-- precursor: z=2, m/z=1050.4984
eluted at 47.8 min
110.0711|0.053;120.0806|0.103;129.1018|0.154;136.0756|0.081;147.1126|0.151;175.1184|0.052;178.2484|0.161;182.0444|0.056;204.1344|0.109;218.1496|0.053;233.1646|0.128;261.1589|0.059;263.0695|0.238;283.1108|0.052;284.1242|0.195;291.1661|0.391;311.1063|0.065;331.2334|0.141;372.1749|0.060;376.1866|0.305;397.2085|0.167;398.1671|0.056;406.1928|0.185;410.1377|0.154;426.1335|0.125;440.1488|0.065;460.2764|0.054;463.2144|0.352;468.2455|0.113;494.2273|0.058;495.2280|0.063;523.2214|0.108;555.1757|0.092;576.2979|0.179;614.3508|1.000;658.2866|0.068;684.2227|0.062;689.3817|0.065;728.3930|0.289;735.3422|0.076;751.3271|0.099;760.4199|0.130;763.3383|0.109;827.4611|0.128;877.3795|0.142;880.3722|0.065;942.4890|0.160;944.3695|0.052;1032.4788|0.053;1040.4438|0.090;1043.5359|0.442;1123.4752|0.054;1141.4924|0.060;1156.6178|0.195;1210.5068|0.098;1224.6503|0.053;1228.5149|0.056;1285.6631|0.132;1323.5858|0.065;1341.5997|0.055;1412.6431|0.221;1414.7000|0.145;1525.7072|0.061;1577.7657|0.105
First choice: LFDM[Oxidation]YEEITDVNPGELAK [very high]
PTMs: oxidation on M4
Chemical formula: C93H142N20O33S
Error: +2.6 ppm
Share of listed intensity explained: 64%
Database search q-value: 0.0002
Protein's organism: Prevotella intermedia
Measured neutral mass: 2098.982 Da
Termini: one end was not made by the enzyme
Fragment assignments:
imm. F	120.0806
y1-H2O	129.1018
imm. Y	136.0756
y1	147.1126
y2	218.1496
a2	233.1646
b2	261.1589
internal DM[Oxidation]	263.0695
internal M[Oxidation]Y-CO	283.1108
internal PGE	284.1242
internal M[Oxidation]Y	311.1063
y3	331.2334
internal EEI	372.1749
b3	376.1866
internal PGEL	397.2085
internal NPGE	398.1671
internal FDM[Oxidation]	410.1377
internal DM[Oxidation]Y	426.1335
internal M[Oxidation]YE	440.1488
y4	460.2764
internal PGELA	468.2455
a4	495.2280
b4	523.2214
internal DM[Oxidation]YE	555.1757
y6	614.3508
y7	728.3930
b6-CH4SO	751.3271
y8	827.4611
b7-CH4SO	880.3722
y9	942.4890
b7	944.3695
y10	1043.5359
y11	1156.6178
y12	1285.6631
y13	1414.7000
y14	1577.7657

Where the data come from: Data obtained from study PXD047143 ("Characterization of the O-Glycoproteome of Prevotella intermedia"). The material is from Prevotella intermedia ATCC 25611 = DSM 20706. The digesting enzyme was trypsin. For these measurements the instrument was Orbitrap Fusion Lumos.